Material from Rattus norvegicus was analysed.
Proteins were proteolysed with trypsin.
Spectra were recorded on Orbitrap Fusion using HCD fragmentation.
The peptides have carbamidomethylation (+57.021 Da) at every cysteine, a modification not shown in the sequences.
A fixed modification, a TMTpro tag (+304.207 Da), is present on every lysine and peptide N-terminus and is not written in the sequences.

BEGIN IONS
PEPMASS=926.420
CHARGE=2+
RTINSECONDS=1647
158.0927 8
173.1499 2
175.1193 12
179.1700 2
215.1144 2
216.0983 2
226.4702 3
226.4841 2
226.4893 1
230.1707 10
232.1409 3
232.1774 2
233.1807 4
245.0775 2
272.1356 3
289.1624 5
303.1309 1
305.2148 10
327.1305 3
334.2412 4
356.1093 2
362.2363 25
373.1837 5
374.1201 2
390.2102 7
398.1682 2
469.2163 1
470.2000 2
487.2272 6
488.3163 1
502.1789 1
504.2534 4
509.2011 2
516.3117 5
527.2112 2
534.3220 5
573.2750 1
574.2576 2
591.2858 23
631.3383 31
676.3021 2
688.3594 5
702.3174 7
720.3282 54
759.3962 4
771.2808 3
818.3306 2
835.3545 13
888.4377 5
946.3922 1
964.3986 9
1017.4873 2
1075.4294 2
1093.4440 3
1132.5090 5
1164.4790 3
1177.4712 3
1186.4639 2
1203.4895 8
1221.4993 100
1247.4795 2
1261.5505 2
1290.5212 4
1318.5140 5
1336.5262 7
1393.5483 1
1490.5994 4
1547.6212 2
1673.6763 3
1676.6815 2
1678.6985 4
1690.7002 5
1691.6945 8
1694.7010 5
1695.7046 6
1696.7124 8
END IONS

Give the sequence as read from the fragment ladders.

Neutral mass 1850.825 Da (precursor m/z 926.420, 2+).

The y series is read from the C-terminus and starts from water plus a proton (19.018):
y1 175.1193: +156.1015 = R
y2 232.1409: +57.0216 = G
y3 289.1624: +57.0215 = G
y4 390.2102: +101.0478 = T
y5 504.2534: +114.0432 = N
y6 591.2858: +87.0324 = S
y7 720.3282: +129.0424 = E
y8 835.3545: +115.0263 = D
y9 964.3986: +129.0441 = E
y10 1093.4440: +129.0454 = E
y11 1164.4790: +71.0350 = A
y12 1221.4993: +57.0203 = G
y13 1336.5262: +115.0269 = D
y14 1393.5483: +57.0221 = G
y15 1490.5994: +97.0511 = P
Remainder from the last y ion to MH+: 361.23 = G with the terminal +304.21

b ladder (N-terminus first), start = proton (1.007):
b1 362.2363: +361.2290 = G with the terminal +304.21
b3 516.3117: +154.0754 = a gap that could be G + P
b4 631.3383: +115.0266 = D
b5 688.3594: +57.0211 = G
b6 759.3962: +71.0368 = A
b7 888.4377: +129.0415 = E
b8 1017.4873: +129.0496 = E
b9 1132.5090: +115.0217 = D
b10 1261.5505: +129.0415 = E

GPGDGAEEDESNTGGR is the matched peptide, and its calculated mass is 1850.820 Da.

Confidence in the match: 99%
Assignments: y1-NH3 at 158.0927; y1 at 175.1193; y2-NH3 at 215.1144; NT internal at 216.0983; y2 at 232.1409; ED internal at 245.0775; y3-NH3 at 272.1356; y3 at 289.1624; SNT internal at 303.1309; intact tag at 305.2148; PGDG internal at 327.1305; a1 at 334.2412; EED-H2O internal at 356.1093; b1 at 362.2363; y4-NH3 at 373.1837; EED internal at 374.1201; y4 at 390.2102; PGDGA internal at 398.1682; y5-NH3 at 487.2272; a3 at 488.3163; y5 at 504.2534; b3 at 516.3117; PGDGAE internal at 527.2112; y6-H2O at 573.2750; y6-NH3 at 574.2576; y6 at 591.2858; b4 at 631.3383; b5 at 688.3594; y7-H2O at 702.3174; y7 at 720.3282; b6 at 759.3962; y8-NH3 at 818.3306; y8 at 835.3545; b7 at 888.4377; y9-H2O at 946.3922; y9 at 964.3986; b8 at 1017.4873; y10-H2O at 1075.4294; y10 at 1093.4440; b9 at 1132.5090; y11 at 1164.4790; y12-H2O at 1203.4895; y12 at 1221.4993; b10 at 1261.5505; y13-H2O at 1318.5140; y13 at 1336.5262; y14 at 1393.5483; y15 at 1490.5994